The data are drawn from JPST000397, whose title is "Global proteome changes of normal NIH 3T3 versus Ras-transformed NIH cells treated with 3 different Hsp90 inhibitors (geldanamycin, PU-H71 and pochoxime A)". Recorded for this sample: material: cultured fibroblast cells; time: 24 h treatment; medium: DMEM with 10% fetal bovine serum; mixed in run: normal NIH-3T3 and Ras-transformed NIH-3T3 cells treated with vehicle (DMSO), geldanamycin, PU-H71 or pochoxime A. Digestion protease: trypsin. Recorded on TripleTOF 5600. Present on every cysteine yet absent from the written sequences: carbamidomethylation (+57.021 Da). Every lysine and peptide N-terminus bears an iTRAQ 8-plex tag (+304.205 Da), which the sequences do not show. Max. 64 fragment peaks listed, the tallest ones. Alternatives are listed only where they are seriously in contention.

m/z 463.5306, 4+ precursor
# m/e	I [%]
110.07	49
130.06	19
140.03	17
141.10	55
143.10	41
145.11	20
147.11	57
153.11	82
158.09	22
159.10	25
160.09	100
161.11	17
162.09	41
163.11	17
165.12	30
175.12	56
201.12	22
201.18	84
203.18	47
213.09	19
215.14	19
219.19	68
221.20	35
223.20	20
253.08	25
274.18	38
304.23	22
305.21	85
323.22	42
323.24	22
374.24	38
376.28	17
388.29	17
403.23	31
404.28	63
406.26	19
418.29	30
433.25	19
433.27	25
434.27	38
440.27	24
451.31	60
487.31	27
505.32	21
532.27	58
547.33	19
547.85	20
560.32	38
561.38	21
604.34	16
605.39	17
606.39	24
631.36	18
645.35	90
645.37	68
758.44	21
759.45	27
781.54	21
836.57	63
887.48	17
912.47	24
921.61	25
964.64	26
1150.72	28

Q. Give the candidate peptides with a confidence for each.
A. VKQELLEEVR (prob. 99%)

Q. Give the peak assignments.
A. 175.12 [y1]; 274.18 [y2]; 305.21 [intact tag]; 376.28 [a1]; 403.23 [y3]; 404.28 [b1]; 532.27 [y4]; 547.33 [b4^2]; 645.35 [y5]; 758.44 [y6]; 836.57 [b2]; 887.48 [y7]; 964.64 [b3]

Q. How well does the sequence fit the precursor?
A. Error -8.3 ppm vs. calculated m/z 463.5344.

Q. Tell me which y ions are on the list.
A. y1, y2, y3, y4, y5, y6 and y7.

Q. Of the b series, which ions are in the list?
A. b1, b2, b3 and b4.